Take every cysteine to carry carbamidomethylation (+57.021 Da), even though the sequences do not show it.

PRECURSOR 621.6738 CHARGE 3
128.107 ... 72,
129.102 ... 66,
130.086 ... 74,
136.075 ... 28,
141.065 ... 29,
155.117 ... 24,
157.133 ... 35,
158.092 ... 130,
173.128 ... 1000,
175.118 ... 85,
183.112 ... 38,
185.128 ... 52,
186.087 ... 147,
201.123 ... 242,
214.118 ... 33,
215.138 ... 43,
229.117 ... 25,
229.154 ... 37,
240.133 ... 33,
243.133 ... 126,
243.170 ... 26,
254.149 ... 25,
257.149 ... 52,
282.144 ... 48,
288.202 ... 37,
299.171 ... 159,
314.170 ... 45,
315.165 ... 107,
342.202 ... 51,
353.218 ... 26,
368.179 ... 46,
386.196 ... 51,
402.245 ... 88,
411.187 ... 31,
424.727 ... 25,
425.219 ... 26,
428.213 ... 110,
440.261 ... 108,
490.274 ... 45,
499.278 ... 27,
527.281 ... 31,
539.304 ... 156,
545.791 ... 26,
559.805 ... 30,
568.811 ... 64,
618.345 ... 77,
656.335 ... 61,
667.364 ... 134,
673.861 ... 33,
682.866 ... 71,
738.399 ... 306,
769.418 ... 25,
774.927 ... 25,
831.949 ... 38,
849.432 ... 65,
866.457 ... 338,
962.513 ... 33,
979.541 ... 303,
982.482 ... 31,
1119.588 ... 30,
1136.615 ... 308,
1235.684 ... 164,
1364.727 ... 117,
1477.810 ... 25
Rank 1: TVNALEIE(+14.02)LQAQHNLR (prob. 90%)
Modified residues: methylation on E8 | Mass error: -0.8 ppm | Share of listed intensity explained: 77% | Bond coverage: 13 of 15 | Order not shown by the fragments: T1-V2, I7-E8
Marked peaks:
128.107 ... 72 (?),
129.102 ... 66 (?),
130.086 ... 74 (?),
136.075 ... 28 (?),
141.065 ... 29 (?),
155.117 ... 24 (?),
157.133 ... 35 (internal AL-CO),
158.092 ... 130 (y1-NH3+),
173.128 ... 1000 (a2+),
175.118 ... 85 (y1+),
183.112 ... 38 (b2-H2O+),
185.128 ... 52 (internal AL),
186.087 ... 147 (internal NA),
201.123 ... 242 (b2+),
214.118 ... 33 (internal VN),
215.138 ... 43 (internal LE-CO),
229.117 ... 25 (?),
229.154 ... 37 (internal IE(+14.02)-CO),
240.133 ... 33 (?),
243.133 ... 126 (internal LE),
243.170 ... 26 (?),
254.149 ... 25 (?),
257.149 ... 52 (internal IE(+14.02)),
282.144 ... 48 (?),
288.202 ... 37 (y2+),
299.171 ... 159 (internal NAL),
314.170 ... 45 (internal ALE),
315.165 ... 107 (b3+),
342.202 ... 51 (?),
353.218 ... 26 (?),
368.179 ... 46 (?),
386.196 ... 51 (?),
402.245 ... 88 (y3+),
411.187 ... 31 (?),
424.727 ... 25 (?),
425.219 ... 26 (y7-NH3++),
428.213 ... 110 (internal NALE),
440.261 ... 108 (?),
490.274 ... 45 (y8++),
499.278 ... 27 (internal LEIE(+14.02)),
527.281 ... 31 (?),
539.304 ... 156 (y4+),
545.791 ... 26 (?),
559.805 ... 30 (?),
568.811 ... 64 (?),
618.345 ... 77 (y10++),
656.335 ... 61 (?),
667.364 ... 134 (y5+),
673.861 ... 33 (y11-H2O++),
682.866 ... 71 (y11++),
738.399 ... 306 (y6+),
769.418 ... 25 (?),
774.927 ... 25 (y13++),
831.949 ... 38 (y14++),
849.432 ... 65 (y7-NH3+),
866.457 ... 338 (y7+),
962.513 ... 33 (y8-NH3+),
979.541 ... 303 (y8+),
982.482 ... 31 (?),
1119.588 ... 30 (?),
1136.615 ... 308 (?),
1235.684 ... 164 (y10+),
1364.727 ... 117 (y11+),
1477.810 ... 25 (y12+)

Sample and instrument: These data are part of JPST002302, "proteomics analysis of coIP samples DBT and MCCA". Sample source (organism): Mus musculus. Digest: trypsin. Fragment spectra were generated by HCD and measured on Q Exactive.